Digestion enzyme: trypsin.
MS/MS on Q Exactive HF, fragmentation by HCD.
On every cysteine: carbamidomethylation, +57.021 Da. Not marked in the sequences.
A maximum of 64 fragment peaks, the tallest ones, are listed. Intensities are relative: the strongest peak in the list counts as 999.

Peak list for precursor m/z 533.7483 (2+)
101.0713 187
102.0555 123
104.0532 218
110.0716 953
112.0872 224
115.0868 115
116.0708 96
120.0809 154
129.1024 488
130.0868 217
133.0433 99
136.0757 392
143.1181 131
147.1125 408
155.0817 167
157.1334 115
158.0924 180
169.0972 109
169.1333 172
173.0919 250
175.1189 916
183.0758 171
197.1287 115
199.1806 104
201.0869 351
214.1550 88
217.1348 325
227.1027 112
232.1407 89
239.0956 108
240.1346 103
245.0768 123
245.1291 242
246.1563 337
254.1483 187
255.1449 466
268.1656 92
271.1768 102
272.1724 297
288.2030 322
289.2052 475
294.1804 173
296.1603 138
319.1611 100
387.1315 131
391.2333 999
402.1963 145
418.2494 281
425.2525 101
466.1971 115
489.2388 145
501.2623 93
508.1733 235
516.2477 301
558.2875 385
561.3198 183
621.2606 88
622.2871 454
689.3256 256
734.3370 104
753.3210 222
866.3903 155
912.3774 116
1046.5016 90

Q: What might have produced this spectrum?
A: EALMGVM[+15.9949]GDK
How sure: high

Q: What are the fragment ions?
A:
147.1125: y1
319.1611: y3
466.1971: y4
622.2871: y6
753.3210: y7
201.0869: b2
129.1024: y1-H2O
130.0868: y1-NH3
402.1963: y4-CH4SO
558.2875: y6-CH4SO
689.3256: y7-CH4SO
183.0758: b2-H2O
296.1603: b3-H2O
102.0555: a1
173.0919: a2
104.0532: immonium M

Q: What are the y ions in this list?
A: y1, y3, y4, y6 and y7.